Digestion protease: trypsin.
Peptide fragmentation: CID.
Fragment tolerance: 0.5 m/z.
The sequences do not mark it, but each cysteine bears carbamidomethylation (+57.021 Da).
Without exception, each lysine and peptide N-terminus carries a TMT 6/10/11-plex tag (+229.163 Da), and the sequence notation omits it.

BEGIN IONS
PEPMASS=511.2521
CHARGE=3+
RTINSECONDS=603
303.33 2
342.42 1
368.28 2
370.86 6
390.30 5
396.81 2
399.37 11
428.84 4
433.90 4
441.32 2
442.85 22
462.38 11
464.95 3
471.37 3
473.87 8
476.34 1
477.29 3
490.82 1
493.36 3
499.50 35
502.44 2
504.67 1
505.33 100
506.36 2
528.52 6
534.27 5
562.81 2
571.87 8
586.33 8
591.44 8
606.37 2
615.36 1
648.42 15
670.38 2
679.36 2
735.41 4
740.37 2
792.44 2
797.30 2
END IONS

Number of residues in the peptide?
The peptide has 17 residues.

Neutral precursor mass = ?
Taking the proton mass 1.00728 off the m/z and then multiplying by 3 gives 1530.734 Da.

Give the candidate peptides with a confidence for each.
GGAGGGPGGSGGGSSQR (prob. 99%)

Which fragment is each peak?
| m/z | ion |
|---|---|
| 505.33 | precursor-18^3 |
| 499.50 | b12^2 |
| 442.85 | b10^2 |
| 648.42 | y7 |
| 399.37 | b9^2 |
| 462.38 | b11-18^2 |
| 591.44 | y6 |
| 586.33 | b6 |
| 571.87 | b14^2 |
| 473.87 | y11^2 |
| 370.86 | b8^2 |
| 528.52 | b13^2 |
| 390.30 | y3 |
| 534.27 | y5 |
| 433.90 | b10-18^2 |
| 735.41 | y8 |
| 471.37 | b11^2 |
| 477.29 | y4 |
| 493.36 | y12-18^2 |
| 606.37 | b15-18^2 |
| 368.28 | y8^2 |
| 396.81 | y9^2 |
| 792.44 | y9 |

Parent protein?
Phosphofurin acidic cluster sorting protein 1 (Pacs1, Q8K212), residues 5 to 21.

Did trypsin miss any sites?
It has none.

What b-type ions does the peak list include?
b6, b8, b9, b10, b11, b12, b13 and b14.

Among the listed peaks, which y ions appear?
y3, y4, y5, y6, y7, y8, y9 and y11.